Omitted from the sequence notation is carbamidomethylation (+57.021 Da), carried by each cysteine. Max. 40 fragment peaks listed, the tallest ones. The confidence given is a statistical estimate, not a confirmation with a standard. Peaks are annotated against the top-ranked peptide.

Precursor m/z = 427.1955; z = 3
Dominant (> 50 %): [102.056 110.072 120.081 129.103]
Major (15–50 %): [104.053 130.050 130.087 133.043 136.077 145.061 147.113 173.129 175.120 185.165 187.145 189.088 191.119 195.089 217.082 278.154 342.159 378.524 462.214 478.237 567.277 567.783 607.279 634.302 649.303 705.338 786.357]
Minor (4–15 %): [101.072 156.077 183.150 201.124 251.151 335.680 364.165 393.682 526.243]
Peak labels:
- 147.113: y1+ +K
- 278.154: y2+ +M
- 478.237: y4+ +AE
- 607.279: y5+ +E
- 195.089: b2+ +GH
- 342.159: b3+ +F
- 129.103: y1-H2O+
- 130.087: y1-NH3+
- 526.243: b5-H2O+
- 102.056: immonium E
- 104.053: immonium M
- 110.072: immonium H
- 120.081: immonium F
Possible identities:
- GHFTTEEAEMK, probability 99%
Precursor mass error: +7.5 ppm
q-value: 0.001
Stretches of unproven order: G1-H2, T4-E6, A8-E9

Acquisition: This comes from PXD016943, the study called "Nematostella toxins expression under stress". The sample comes from Nematostella vectensis. Experimental condition: material: whole polyps (3 females pooled); strain: North Carolina population; treatment: control (20 °C, normal conditions). Proteins were proteolysed with trypsin. Peptides were fragmented with HCD and the spectra were recorded on Q Exactive.